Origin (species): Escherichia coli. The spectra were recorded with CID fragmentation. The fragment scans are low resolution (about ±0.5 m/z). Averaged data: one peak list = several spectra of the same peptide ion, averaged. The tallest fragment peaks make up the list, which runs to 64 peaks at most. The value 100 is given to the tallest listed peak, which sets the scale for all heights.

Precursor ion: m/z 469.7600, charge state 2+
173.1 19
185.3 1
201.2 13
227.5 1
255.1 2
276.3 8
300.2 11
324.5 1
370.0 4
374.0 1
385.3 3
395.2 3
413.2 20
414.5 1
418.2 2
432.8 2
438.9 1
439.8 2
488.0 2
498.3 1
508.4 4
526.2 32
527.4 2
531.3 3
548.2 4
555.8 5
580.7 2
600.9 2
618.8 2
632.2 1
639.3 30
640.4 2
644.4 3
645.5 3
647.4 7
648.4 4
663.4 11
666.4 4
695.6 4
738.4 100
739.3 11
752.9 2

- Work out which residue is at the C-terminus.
  C = cysteine.

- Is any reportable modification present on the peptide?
  Reportable modification: yes; carbamidomethylation on C8.

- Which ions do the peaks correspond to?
  y3 +HPC[+57.0215] = 413.2, y4 +L = 526.2, y5 +L = 639.3, y6 +V = 738.4, b2 +SI = 201.2, b3 +V = 300.2, b6 +LLH = 663.4, b5-H2O = 508.4, a2 = 173.1, a4 = 385.3, y5 isotope = 640.4, y6 isotope = 739.3

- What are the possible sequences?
  SIVLLHPC[+57.0215] [confident]

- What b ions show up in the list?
  b2, b3 and b6.

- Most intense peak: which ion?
  m/z 738.4 is identified as y6, representing the last 6 residues (VLLHPC), charge 1+.